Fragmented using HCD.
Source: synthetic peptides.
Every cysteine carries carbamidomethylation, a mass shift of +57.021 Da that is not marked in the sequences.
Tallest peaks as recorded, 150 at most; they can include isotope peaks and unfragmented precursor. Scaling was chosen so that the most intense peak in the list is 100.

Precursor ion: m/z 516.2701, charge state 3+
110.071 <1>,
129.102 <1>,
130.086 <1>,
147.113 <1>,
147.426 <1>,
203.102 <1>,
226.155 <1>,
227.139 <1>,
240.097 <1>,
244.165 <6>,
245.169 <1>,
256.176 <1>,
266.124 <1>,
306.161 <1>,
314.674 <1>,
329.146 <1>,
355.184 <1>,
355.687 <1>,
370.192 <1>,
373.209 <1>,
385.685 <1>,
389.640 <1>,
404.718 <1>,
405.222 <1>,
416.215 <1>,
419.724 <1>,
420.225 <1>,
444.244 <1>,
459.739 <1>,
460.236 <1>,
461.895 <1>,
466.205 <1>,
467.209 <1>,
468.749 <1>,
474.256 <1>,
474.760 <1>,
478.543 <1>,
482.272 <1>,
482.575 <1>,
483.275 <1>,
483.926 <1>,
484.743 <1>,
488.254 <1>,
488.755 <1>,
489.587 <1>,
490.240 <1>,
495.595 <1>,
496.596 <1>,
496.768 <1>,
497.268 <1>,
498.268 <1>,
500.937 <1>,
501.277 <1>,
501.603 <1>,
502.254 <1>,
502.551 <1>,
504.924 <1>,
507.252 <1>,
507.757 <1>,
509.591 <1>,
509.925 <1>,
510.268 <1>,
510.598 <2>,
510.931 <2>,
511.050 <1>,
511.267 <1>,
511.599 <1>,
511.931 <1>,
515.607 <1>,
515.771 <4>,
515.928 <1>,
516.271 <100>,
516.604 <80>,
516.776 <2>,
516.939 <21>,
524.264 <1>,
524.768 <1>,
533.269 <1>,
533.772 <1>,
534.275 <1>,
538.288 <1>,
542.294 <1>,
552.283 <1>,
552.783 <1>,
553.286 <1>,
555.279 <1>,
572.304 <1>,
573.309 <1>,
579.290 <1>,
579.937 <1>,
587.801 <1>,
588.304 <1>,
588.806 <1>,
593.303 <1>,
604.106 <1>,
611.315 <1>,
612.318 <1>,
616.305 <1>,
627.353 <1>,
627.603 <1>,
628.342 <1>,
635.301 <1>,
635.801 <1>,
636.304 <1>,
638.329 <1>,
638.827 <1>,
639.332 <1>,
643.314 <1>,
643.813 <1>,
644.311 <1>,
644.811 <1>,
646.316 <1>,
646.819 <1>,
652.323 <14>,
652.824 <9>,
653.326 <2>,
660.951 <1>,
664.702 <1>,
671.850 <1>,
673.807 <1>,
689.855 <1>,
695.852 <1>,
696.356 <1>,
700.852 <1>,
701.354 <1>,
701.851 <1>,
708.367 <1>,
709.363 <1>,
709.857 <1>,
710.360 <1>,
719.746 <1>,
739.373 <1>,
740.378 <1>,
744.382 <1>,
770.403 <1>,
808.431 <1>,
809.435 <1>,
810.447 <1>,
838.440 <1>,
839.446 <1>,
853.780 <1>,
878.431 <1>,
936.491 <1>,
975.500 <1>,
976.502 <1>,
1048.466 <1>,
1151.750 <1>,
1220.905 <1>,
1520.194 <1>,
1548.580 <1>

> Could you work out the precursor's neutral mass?
Computed: 1545.788 Da. Method: (m/z − 1.00728) × 3.

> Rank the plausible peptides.
RVPEEQVHQAEPK (confidence 0.99)

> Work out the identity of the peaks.
ion	m/z
y1	147.113
y2	244.165
y3	373.209
y4	444.244
y5	572.304
y6	709.363
y6^2	355.184
y7	808.431
y7^2	404.718
y8	936.491
y8^2	468.749
y9^2	533.269
y11^2	646.316
y12^2	695.852
b2	256.176
b4	482.272
b5	611.315
b5^2	306.161
b6	739.373
b6^2	370.192
b7	838.440
b7^2	419.724
b8	975.500
b8^2	488.254
b9^2	552.283
b10^2	587.801
b11^2	652.323
b12^2	700.852
y1-18	129.102
y1-17	130.086
y2-18	226.155
y2-17	227.139
y5-17	555.279
y8-18^2	459.739
y8-17^2	460.236
y9-18^2	524.264
b5-18	593.303
b10-17^2	579.290
b11-18^2	643.314
b11-17^2	643.813
a7	810.447
p-18^3	510.268
p-17^3	510.598
p^3	516.271
HQ internal	266.124
QAE internal	329.146
HQAE internal	466.205
Imm-H	110.071
y2 iso1	245.169
y6^2 iso1	355.687
y7^2 iso1	405.222
HQAE internal iso1	467.209
b4 iso1	483.275
b8^2 iso1	488.755
p-17^3 iso1	510.931
p-17^3 iso2	511.267
p-17^3 iso3	511.599
p^3 iso1	516.604
p^3 iso2	516.939
y9-18^2 iso1	524.768
y9^2 iso1	533.772
y9^2 iso2	534.275
b9^2 iso1	552.783
b9^2 iso2	553.286
y5 iso1	573.309
b10^2 iso1	588.304
b10^2 iso2	588.806
b5 iso1	612.318
b11-17^2 iso1	644.311
b11-17^2 iso2	644.811
y11^2 iso1	646.819
b11^2 iso1	652.824
b11^2 iso2	653.326
y12^2 iso1	696.356
b12^2 iso1	701.354
b12^2 iso2	701.851
y6 iso1	710.360
b6 iso1	740.378
y7 iso1	809.435
b7 iso1	839.446
b8 iso1	976.502

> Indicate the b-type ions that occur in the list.
b2, b4, b5, b6, b7, b8, b9, b10, b11 and b12.

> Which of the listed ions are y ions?
y1, y2, y3, y4, y5, y6, y7, y8, y9, y11 and y12.

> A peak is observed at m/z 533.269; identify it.
m/z 533.269 = y9^2; the last 9 residues (EQVHQAEPK), charge 2+.